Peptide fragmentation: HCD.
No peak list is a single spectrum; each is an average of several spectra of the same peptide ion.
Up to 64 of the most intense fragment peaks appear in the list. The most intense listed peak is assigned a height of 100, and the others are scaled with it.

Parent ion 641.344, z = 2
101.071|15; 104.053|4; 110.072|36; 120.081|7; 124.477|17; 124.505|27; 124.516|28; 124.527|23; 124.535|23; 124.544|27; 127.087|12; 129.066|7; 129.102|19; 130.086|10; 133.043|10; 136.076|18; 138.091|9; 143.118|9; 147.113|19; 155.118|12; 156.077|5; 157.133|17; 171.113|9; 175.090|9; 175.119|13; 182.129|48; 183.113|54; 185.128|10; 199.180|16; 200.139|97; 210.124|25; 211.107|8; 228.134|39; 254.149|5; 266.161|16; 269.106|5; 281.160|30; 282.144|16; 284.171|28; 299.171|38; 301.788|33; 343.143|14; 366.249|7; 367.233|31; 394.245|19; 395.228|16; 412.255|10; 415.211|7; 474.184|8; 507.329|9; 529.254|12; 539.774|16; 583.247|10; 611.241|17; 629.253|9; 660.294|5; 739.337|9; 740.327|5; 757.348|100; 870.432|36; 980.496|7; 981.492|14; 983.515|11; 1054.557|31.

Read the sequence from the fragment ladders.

The neutral mass of the precursor (m/z 641.344, 2+) is 1280.673 Da.

In the y series, reading runs from the C-terminus and begins at water plus a proton (19.018):
y1 147.113: +128.095 = K
y2 284.171: +137.058 = H
y3 415.211: +131.040 = M
y4 529.254: +114.043 = N
y5 660.294: +131.040 = M
y6 757.348: +97.054 = P
y7 870.432: +113.084 = L/I
y8 983.515: +113.083 = L/I
y9 1054.557: +71.042 = A
From the last y ion up to MH+: 227.12 = a gap that could be A + R, or L/I + N, or Q + V

b series, reading in from the N-terminus, initial value a proton (1.007):
b2 228.134: +227.127 = a gap that could be A + R, or L/I + N, or Q + V
b3 299.171: +71.037 = A
b4 412.255: +113.084 = L/I

So far the sequence reads [227.127 Da]ALLPMNMHK, with masses in place of the unread parts. Any L could be I.

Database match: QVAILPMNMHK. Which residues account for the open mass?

QV weighs 227.127, for the gap of 227.127.
The peptide's calculated mass is 1280.673 Da.

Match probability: 99%
Peak identities: 101.07 a1 | 104.05 imm. M | 110.07 imm. H | 129.10 y1-H2O | 130.09 y1-NH3 | 143.12 int. VA-CO | 147.11 y1 | 157.13 int. AI-CO | 171.11 int. VA | 185.13 int. AI | 200.14 a2 | 210.12 b2-H2O | 211.11 b2-NH3 | 228.13 b2 | 266.16 y2-H2O | 269.11 int. MH | 281.16 b3-H2O | 282.14 b3-NH3 | 284.17 y2 | 299.17 b3 | 343.14 int. PMN | 394.25 b4-H2O | 395.23 b4-NH3 | 412.26 b4 | 415.21 y3 | 474.18 int. PMNM | 507.33 b5-H2O | 529.25 y4 | 611.24 int. PMNMH | 660.29 y5 | 740.33 y6-NH3 | 757.35 y6 | 870.43 y7 | 980.50 b9-H2O | 981.49 b9-NH3 | 983.52 y8 | 1054.56 y9